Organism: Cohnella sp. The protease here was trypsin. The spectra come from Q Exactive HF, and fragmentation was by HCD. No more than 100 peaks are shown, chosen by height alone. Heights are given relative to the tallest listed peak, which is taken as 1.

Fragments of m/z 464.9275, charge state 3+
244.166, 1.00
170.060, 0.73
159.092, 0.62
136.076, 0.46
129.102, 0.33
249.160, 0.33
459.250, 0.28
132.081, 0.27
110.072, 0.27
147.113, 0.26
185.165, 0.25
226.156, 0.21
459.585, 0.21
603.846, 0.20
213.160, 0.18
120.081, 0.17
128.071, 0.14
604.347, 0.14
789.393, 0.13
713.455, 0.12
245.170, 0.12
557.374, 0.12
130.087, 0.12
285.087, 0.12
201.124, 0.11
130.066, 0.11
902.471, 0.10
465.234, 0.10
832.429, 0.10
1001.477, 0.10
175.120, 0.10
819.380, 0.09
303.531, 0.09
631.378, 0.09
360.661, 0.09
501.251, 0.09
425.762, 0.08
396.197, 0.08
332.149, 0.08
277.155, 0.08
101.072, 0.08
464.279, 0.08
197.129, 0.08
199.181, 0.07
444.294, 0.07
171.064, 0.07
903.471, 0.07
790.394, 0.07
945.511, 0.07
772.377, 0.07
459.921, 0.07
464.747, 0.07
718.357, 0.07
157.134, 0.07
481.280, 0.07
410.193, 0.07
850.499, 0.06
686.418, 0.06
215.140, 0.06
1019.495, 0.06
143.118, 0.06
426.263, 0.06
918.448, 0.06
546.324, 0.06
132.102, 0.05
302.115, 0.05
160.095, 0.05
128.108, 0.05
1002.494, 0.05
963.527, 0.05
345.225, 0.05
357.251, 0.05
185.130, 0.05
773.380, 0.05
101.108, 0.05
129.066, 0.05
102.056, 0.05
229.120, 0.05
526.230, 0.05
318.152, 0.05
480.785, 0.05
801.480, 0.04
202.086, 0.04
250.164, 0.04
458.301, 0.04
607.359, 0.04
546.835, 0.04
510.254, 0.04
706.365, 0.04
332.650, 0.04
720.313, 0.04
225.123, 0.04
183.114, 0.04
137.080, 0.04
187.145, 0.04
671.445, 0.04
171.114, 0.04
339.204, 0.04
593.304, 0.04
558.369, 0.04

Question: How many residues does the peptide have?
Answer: 12 residues.

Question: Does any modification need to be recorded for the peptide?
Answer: No modifications to list.

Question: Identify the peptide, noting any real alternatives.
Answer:
* WDIQHGVVTIPK (confidence 99%)

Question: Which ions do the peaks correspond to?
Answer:
mz,ion
147.113,y1
244.166,y2
357.251,y3
458.301,y4
557.374,y5
713.455,y7
425.762,y8++
546.324,y10++
603.846,y11++
302.115,b2
129.102,y1-H2O
130.087,y1-NH3
226.156,y2-H2O
480.785,y9-H2O++
481.280,y9-NH3++
526.230,b4-NH3
332.149,b5-NH3++
720.313,b6-NH3
360.661,b6-NH3++
819.380,b7-NH3
410.193,b7-NH3++
918.448,b8-NH3
1019.495,b9-NH3
510.254,b9-NH3++
459.250,precursor-NH3+++
101.072,imm(Q)
101.108,imm(K)
110.072,imm(H)
159.092,imm(W)
160.095,imm(W) M+1
245.170,y2 M+1
332.650,b5-NH3++ M+1
426.263,y8++ M+1
459.585,precursor-NH3+++ M+1
459.921,precursor-NH3+++ M+2
604.347,y11++ M+1

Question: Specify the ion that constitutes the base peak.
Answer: At m/z 244.166 the ion is y2, which denotes the last 2 residues (PK), charge 1+.